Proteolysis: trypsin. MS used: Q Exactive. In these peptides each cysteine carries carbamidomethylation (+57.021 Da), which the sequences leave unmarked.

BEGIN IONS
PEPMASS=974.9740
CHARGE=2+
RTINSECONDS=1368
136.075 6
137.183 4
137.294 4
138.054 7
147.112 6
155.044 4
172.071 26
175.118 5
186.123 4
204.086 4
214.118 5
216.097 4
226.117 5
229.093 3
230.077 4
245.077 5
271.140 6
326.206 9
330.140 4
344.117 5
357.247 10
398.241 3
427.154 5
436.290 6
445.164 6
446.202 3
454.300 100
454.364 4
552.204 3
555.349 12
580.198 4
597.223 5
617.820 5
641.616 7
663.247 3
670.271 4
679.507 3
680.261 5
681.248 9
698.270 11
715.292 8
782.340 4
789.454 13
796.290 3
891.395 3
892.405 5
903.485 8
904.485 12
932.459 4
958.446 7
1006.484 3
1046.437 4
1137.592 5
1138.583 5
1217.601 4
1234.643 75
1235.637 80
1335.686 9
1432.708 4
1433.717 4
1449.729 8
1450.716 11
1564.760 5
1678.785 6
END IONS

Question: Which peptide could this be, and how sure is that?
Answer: GNVDNNTPYANSFTPPIK (confidence 99%)

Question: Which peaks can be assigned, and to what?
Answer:
y4+ 454.300
y11+ M+1 1235.637
y11+ 1234.643
b2+ 172.071
y7+ 789.454
y5+ 555.349
b7-NH3+ 698.270
y3+ 357.247
y12+ 1335.686
y13+ 1449.729
b7+ 715.292
y8+ 903.485
immonium Y 136.075
int. DNNT 445.164
y1+ 147.112
b3+ 271.140
y4-H2O+ 436.290
y15+ 1678.785
b6-NH3+ 597.223
int. DNN 344.117
y11++ 617.820
y10+ 1137.592
int. NV 214.118
y11-NH3+ 1217.601
y13-NH3+ M+1 1433.717
y13-NH3+ 1432.708
b2-NH3+ 155.044
int. DN 230.077
b10+ 1046.437
int. NV-CO 186.123
int. NT 216.097
int. NNT 330.140
int. NN 229.093
int. PYAN 446.202

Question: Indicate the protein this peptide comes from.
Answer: EGF-like repeat and discoidin I-like domain-containing protein 3 (EDIL3, A0A8C0Q139), residues 273 to 290.

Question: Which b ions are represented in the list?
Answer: b2, b3, b7 and b10.

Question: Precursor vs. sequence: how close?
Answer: The m/z calculates to 974.9736, so the error is +0.4 ppm.